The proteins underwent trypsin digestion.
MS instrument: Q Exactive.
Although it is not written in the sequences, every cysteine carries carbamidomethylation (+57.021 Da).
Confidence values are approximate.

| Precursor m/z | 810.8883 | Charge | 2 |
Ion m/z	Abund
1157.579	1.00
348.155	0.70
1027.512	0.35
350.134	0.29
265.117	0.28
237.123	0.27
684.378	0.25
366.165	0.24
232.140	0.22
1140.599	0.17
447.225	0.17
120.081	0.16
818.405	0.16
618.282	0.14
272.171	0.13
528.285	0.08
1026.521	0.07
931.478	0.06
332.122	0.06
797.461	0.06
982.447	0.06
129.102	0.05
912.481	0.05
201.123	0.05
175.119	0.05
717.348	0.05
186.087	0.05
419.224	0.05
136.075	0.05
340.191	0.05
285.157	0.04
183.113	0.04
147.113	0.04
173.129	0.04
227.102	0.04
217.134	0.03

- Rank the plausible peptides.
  {"FSDMIDDIGVQQPR": 0.99}

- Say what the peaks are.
  120.081: imm F; 175.119: y1; 272.171: y2; 285.157: int. GVQ; 332.122: b3-H2O; 350.134: b3; 528.285: y4; 684.378: y6; 797.461: y7; 912.481: y8; 1027.512: y9; 1140.599: y10
Another precursor seems to contribute: TYTVPELTVGDVDGR (2+, m/z 811.40): 232.140: y2; 265.117: b2; 366.165: b3; 618.282: y6; 717.348: y7; 931.478: y9; 1157.579: y11